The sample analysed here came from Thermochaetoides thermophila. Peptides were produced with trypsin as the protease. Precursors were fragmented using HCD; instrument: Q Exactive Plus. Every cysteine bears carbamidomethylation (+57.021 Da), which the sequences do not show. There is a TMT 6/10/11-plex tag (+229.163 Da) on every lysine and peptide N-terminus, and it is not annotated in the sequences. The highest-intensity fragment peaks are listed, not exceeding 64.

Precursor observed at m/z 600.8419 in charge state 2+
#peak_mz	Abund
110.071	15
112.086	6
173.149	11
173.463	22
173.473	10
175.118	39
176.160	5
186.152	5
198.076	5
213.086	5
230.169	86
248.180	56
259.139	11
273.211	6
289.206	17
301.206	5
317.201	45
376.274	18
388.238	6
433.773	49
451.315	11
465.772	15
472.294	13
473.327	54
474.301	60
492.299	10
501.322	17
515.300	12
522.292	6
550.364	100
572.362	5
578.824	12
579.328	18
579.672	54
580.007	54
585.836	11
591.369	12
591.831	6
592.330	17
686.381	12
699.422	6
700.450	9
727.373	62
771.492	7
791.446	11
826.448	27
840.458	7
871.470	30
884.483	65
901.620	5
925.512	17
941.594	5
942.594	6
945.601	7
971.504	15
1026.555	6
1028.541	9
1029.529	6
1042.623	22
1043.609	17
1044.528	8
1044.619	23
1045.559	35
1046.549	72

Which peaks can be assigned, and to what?
175.118 is y1, 474.301 is y4, 686.381 is y6, 884.483 is y8, 317.201 is b1, 515.300 is b3, 727.373 is b5, 826.448 is b6, 925.512 is b7, 1026.555 is b8, 259.139 is y2-NH3, 289.206 is a1, 591.831 is prec-H2O 2+, 592.330 is prec-NH3 2+, 112.086 is imm(R-NH3), 230.169 is intact tag

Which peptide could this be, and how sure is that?
SPTPDVVTR (firm, 98%)